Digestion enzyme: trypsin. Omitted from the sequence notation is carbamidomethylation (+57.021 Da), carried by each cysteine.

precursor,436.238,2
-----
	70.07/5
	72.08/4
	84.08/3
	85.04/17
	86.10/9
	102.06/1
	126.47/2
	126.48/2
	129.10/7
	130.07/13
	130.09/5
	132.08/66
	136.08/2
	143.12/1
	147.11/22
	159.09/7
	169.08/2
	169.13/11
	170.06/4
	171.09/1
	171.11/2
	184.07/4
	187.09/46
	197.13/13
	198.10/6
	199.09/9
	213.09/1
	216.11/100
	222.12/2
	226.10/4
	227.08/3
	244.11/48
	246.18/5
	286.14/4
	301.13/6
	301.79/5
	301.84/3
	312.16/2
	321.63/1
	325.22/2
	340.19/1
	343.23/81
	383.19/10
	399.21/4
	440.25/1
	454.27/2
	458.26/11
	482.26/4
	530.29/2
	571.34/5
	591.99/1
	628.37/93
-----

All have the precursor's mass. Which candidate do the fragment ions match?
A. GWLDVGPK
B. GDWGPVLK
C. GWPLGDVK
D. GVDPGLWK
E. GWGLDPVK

GWGLDPVK, listed as E. Counting the matched b and y ions gives 3 for A, 1 for B, 4 for C, 1 for D and 8 for E.

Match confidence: very strong
Annotated peaks:
Imm-P	70.07
Imm-V	72.08
Imm-K-NH3	84.08
Imm-L/I	86.10
y1-H2O	129.10
y1-NH3	130.09
internal-GL-CO	143.12
y1	147.11
Imm-W	159.09
internal-PV-CO	169.13
internal-GL	171.11
internal-PV	197.13
internal-DP	213.09
a2	216.11
b2-H2O	226.10
b2	244.11
y2	246.18
internal-GLD	286.14
b3	301.13
y3-H2O	325.22
y3	343.23
internal-GLDP	383.19
y7-NH3^2	399.21
y4-H2O	440.25
y4	458.26
y5	571.34
y6	628.37